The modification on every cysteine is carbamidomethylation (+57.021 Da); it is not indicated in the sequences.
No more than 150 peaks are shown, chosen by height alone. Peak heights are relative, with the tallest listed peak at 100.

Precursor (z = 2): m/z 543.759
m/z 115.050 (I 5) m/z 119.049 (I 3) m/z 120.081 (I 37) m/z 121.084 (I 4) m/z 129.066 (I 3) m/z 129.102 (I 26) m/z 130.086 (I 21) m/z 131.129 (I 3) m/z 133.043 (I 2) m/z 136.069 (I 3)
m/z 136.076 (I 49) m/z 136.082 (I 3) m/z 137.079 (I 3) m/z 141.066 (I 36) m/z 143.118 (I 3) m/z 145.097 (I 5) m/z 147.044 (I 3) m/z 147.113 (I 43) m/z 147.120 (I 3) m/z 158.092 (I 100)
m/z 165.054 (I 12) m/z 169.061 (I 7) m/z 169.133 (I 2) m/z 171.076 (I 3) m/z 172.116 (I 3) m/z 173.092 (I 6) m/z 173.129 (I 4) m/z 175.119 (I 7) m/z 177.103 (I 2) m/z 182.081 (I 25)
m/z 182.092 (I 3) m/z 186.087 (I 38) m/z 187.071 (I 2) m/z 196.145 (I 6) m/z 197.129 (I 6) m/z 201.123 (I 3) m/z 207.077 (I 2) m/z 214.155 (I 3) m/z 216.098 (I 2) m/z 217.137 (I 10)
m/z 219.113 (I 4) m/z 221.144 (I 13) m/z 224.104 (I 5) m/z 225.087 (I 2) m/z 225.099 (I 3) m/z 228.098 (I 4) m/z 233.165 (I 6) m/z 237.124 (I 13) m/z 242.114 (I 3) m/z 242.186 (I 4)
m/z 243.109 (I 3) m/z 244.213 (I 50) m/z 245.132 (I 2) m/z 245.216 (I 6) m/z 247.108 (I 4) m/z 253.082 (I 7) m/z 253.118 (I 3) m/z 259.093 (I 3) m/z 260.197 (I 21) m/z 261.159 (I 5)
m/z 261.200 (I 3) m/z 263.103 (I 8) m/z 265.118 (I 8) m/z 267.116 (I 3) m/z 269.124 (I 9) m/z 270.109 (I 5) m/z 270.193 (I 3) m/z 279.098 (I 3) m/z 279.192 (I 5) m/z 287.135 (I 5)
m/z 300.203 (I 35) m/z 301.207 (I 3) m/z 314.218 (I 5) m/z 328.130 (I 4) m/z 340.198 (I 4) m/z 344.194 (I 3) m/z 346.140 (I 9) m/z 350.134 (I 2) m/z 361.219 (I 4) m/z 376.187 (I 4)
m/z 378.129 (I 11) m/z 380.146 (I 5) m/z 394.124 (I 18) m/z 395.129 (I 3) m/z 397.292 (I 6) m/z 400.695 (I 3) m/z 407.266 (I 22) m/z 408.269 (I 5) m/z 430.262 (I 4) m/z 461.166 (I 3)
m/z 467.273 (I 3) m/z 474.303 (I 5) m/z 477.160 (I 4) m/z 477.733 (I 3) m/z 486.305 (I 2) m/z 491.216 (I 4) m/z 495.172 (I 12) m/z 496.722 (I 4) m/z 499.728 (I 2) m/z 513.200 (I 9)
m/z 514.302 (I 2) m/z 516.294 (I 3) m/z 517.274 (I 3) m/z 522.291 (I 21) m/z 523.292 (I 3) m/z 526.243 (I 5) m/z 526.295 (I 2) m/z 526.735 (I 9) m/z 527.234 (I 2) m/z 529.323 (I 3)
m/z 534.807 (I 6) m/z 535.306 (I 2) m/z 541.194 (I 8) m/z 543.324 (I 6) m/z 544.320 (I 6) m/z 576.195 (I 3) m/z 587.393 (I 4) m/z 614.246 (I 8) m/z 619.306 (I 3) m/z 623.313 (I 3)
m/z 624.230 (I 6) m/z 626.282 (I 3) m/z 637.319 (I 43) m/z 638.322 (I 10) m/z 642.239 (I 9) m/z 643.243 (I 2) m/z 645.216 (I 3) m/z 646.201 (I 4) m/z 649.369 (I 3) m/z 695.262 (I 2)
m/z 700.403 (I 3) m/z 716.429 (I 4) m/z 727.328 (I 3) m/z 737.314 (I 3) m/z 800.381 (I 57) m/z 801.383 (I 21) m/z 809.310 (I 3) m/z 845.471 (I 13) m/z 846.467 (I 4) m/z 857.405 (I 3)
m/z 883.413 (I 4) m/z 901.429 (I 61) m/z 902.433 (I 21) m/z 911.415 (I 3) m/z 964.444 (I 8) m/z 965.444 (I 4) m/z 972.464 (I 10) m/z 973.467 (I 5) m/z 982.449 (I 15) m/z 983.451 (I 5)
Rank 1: NATYDDFLK (0.99)
Explained intensity: 59%
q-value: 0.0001
Source protein: Actophorin (ACTO, C4LVG4)
Location: 46-54
Species: Entamoeba histolytica
Identified fragments: 120.08 -> imm. F | 121.08 -> imm. F+i | 129.10 -> y1-H2O | 130.09 -> y1-NH3 | 136.08 -> imm. Y | 137.08 -> imm. Y+i | 145.10 -> int. AT-CO | 147.11 -> y1 | 158.09 -> a2 | 169.06 -> b2-NH3 | 173.09 -> int. AT | 186.09 -> b2 | 233.17 -> int. FL-CO | 237.12 -> int. TY-CO | 242.19 -> y2-H2O | 247.11 -> int. TY-H2O | 260.20 -> y2 | 261.16 -> int. FL | 261.20 -> y2+i | 263.10 -> int. DF | 265.12 -> int. TY | 269.12 -> b3-H2O | 270.11 -> b3-NH3 | 279.10 -> int. YD | 287.14 -> b3 | 376.19 -> int. DFL | 378.13 -> int. DDF | 380.15 -> int. TYD | 394.12 -> int. YDD | 395.13 -> int. YDD+i | 400.70 -> y6^2 | 407.27 -> y3 | 408.27 -> y3+i | 477.73 -> y8-H2O^2 | 491.22 -> int. DDFL | 495.17 -> int. TYDD | 522.29 -> y4 | 523.29 -> y4+i | 541.19 -> int. YDDF | 619.31 -> y5-H2O | 637.32 -> y5 | 638.32 -> y5+i | 800.38 -> y6 | 801.38 -> y6+i | 809.31 -> b7-H2O | 883.41 -> y7-H2O | 901.43 -> y7 | 902.43 -> y7+i | 972.46 -> y8 | 973.47 -> y8+i

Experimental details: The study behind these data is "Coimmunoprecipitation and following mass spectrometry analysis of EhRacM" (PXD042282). The specimen is from Entamoeba histolytica HM-1:IMSS. Conditions of this sample: strain: HM-1:IMSS; material: trophozoites; genotype: empty vector (pEhEx-HA mock); treatment: DSP crosslinking; medium: BIS medium; extract: anti-HA co-immunoprecipitation eluate. Proteolytic enzyme: trypsin. Instrument = Orbitrap Fusion Lumos.